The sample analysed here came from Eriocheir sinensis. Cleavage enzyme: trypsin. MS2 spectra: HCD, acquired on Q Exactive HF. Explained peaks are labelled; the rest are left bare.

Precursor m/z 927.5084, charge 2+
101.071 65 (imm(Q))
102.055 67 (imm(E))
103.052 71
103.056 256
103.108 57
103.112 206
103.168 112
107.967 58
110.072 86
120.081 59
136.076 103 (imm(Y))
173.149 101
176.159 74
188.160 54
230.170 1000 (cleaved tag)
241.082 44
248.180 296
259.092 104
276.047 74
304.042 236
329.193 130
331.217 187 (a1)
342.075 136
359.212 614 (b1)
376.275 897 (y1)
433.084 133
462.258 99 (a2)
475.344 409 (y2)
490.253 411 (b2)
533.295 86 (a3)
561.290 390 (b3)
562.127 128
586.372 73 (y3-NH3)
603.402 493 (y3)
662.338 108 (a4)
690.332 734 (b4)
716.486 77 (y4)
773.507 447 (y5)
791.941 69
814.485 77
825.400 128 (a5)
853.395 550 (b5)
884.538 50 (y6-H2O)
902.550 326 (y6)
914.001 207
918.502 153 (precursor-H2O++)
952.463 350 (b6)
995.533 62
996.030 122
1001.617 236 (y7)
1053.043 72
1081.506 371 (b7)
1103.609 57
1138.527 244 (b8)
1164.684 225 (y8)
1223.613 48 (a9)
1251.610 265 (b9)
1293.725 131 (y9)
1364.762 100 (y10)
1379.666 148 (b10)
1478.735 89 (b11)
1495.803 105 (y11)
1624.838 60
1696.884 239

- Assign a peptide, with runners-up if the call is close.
  [TMT6plex]-EMAEYVEGIQVK[TMT6plex]
Certainty: 99%

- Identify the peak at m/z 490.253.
  The ion b2 accounts for m/z 490.253: the first 2 residues (EM), charge 1+.

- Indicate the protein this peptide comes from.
  superoxide dismutase (MnSOD, I6LKW8), residues 43 to 54.